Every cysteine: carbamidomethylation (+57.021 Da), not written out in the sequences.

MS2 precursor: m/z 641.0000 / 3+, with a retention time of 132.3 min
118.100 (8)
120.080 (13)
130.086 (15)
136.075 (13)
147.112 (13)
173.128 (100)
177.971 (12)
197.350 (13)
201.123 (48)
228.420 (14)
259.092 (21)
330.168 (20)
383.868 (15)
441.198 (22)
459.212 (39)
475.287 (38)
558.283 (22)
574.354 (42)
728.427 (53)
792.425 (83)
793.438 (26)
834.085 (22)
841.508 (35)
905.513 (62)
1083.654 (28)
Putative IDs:
1) SIEEVTDEILAM(ox)VSQIK (prob. 99%)
Modified residues: oxidation on M12
Calculated mass: 1919.9762 Da
Mass error: +1.0 ppm
Intensity explained: 74%
Bonds covered: 9 of 16
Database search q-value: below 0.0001
Organism: Staphylococcus aureus
Observed mass: 1919.978 Da
Residues whose order the peaks leave open: S1-I2, T6-I9, A11-M12, S14-I16
Fragment assignments: 130.086 y_1-NH3; 147.112 y_1; 173.128 a_2; 201.123 b_2; 259.092 int(EE); 330.168 b_3; 441.198 b_4-H2O; 459.212 b_4; 475.287 y_4; 558.283 b_5; 574.354 y_5; 728.427 y_7-CH4SO; 792.425 y_7; 905.513 y_8

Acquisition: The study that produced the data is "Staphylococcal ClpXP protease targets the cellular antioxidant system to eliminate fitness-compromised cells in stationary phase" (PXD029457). The sample under study is from Staphylococcus aureus. The protease used was trypsin. Analysis was carried out on Orbitrap Fusion Lumos.